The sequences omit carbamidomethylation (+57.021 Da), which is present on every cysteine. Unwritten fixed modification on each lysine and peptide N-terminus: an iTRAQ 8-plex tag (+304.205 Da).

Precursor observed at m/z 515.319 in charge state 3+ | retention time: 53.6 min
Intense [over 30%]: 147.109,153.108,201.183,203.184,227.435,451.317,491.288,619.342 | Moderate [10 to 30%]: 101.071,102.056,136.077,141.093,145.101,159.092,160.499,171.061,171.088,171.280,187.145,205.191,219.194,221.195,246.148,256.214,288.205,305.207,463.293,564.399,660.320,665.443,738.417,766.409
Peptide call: WQFLTLK
Certainty: 0.99
Modified residues: only the fixed ones
Chemical formula: C61[13C]14H118N16[15N]2O16
Monoisotopic mass: 1542.9384 Da
Share of listed intensity explained: 43%
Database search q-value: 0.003
Identified fragments: 101.07 is Q immonium | 159.09 is W immonium | 305.21 is intact tag | 451.32 is y1 | 463.29 is a1 | 491.29 is b1 | 564.40 is y2 | 619.34 is b2 | 665.44 is y3 | 738.42 is a3 | 766.41 is b3

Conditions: Sample from Capra hircus. Sample conditions: strain: Anhui white goat; material: ovary; itraq mix: prepubertal and pubertal ovaries. Digestion protease: trypsin. Note that the instrument was Q Exactive HF.